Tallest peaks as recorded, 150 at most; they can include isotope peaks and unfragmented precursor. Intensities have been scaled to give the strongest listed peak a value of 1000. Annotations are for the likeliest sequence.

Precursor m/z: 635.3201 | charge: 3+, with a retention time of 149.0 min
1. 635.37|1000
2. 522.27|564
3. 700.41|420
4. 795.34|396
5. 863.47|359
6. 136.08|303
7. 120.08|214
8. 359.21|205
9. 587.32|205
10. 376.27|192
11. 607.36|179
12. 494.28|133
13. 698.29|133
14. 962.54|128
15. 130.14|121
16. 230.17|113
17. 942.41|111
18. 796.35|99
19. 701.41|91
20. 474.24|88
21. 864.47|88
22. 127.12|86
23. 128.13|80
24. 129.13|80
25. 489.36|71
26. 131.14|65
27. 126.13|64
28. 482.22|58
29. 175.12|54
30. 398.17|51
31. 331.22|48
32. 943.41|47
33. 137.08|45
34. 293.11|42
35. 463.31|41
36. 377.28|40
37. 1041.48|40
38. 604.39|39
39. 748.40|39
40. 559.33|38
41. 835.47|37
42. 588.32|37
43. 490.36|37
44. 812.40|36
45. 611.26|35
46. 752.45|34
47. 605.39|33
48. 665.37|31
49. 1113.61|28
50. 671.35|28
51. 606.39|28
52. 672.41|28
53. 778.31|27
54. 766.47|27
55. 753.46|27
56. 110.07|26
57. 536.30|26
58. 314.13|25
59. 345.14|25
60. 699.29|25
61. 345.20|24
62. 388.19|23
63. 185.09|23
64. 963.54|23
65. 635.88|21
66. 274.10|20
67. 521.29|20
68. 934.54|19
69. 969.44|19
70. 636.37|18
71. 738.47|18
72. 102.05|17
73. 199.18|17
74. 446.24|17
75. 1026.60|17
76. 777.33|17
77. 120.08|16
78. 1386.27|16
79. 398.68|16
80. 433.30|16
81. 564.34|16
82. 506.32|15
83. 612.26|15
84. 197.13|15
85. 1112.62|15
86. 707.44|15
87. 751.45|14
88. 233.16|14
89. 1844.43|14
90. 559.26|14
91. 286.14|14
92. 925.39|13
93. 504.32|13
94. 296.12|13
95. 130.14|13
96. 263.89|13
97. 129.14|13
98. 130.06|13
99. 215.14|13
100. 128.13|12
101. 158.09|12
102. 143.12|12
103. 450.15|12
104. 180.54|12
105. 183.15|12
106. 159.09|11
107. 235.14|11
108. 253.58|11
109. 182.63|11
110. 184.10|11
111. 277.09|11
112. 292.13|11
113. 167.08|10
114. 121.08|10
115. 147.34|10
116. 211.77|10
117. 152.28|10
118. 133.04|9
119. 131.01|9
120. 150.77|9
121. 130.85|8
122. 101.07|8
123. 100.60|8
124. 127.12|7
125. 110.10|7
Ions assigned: y1 at 175.12, y3 at 482.22, y4 at 611.26, y5 at 698.29, y6 at 795.34, y6++ at 398.17, y7 at 942.41, y8 at 1041.48, b1 at 345.20, b2 at 474.24, b3 at 587.32, b4 at 700.41, b5 at 863.47, b6 at 962.54, y1-NH3 at 158.09, y6-H2O at 777.33, y6-NH3 at 778.31, y7-NH3 at 925.39, a2 at 446.24, a3 at 559.33, a4 at 672.41, a5 at 835.47, a6 at 934.54, int PS-H2O at 167.08, int PS at 185.09, int PSE-H2O at 296.12, int PSE at 314.13, imm(E) at 102.05, imm(F) at 120.08, imm(C(cam)) at 133.04, imm(Y) at 136.08, tag ion at 230.17, reporter ion at 126.13, reporter ion at 127.12, reporter ion at 127.12, reporter ion at 128.13, reporter ion at 128.13, reporter ion at 129.13, reporter ion at 129.14, reporter ion at 130.14, reporter ion at 130.14, reporter ion at 131.14, imm(F) isotope at 121.08, imm(Y) isotope at 137.08, y6++ isotope at 398.68, b3 isotope at 588.32, y4 isotope at 612.26, y5 isotope at 699.29, b4 isotope at 701.41, y6 isotope at 796.35, b5 isotope at 864.47, y7 isotope at 943.41, b6 isotope at 963.54
ID: [TMT6plex]-DEILYVFPSEFC[Carbamidomethyl]R (prob. 0.99)
Modifications: a TMT 6/10/11-plex tag on the N-terminus and carbamidomethylation on C12
Molecular formula: C85[13C]4H131N18[15N]O25S
Error: -0.2 ppm
Explained intensity: 53%
Cleavages seen: 11 of 12
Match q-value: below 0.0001
Species: Felis catus

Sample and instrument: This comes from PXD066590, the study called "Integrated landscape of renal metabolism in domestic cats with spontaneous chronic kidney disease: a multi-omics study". The origin of the sample is Felis catus. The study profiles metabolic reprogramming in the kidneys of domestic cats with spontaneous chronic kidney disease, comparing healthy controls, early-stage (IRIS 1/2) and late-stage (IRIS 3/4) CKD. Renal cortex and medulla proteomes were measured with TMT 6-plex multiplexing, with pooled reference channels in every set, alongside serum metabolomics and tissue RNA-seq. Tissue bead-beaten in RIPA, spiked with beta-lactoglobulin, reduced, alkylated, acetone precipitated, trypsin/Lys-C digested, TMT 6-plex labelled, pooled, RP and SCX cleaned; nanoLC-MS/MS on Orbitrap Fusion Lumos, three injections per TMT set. The sample: material: kidney cortex. Peptides were produced with trypsin as the protease. Data were collected on Orbitrap Fusion Lumos.